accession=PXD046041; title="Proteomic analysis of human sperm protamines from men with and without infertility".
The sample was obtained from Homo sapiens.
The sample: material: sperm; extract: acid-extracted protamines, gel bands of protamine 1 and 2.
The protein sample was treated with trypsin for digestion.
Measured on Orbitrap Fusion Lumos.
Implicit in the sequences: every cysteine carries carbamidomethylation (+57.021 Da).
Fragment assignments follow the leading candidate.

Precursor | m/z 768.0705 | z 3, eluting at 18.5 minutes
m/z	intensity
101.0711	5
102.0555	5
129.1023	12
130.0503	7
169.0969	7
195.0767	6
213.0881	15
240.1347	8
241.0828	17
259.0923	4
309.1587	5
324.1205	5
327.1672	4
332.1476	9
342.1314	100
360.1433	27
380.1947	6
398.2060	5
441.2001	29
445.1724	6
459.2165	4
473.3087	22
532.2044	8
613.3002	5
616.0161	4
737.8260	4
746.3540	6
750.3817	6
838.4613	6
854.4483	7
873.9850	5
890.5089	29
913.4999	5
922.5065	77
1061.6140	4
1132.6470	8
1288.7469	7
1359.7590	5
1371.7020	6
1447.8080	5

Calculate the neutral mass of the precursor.
The neutral mass is 2301.190 Da, from (m/z − 1.00728) × 3.

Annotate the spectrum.
473.3087  y4
1061.6140  y9
1132.6470  y10
1288.7469  y12
1359.7590  y13
838.4613  y17^2
873.9850  y18^2
922.5065  y19^2
130.0503  b1
259.0923  b2
360.1433  b3
459.2165  b4
129.1023  y1-18
890.5089  y19-64^2
913.4999  y19-18^2
241.0828  b2-18
342.1314  b3-18
441.2001  b4-18
102.0555  a1
332.1476  a3
169.0969  internal-PA
240.1347  internal-PAA
327.1672  internal-PAAS
398.2060  internal-PAASA

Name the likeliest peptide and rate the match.
1) (ac)-SETVPAASASAGVAAM(ox)EKLPTKK, probability 99%

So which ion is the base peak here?
The ion at m/z 342.1314 is b3-18, corresponding to the first 3 residues (SET), charge 1+ after loss of water.

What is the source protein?
Histone H1t (H1-6, P22492), residues 2 to 24.

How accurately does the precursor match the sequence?
Theoretical m/z = 768.0701, thus error = +0.5 ppm.

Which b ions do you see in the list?
b1, b2, b3 and b4.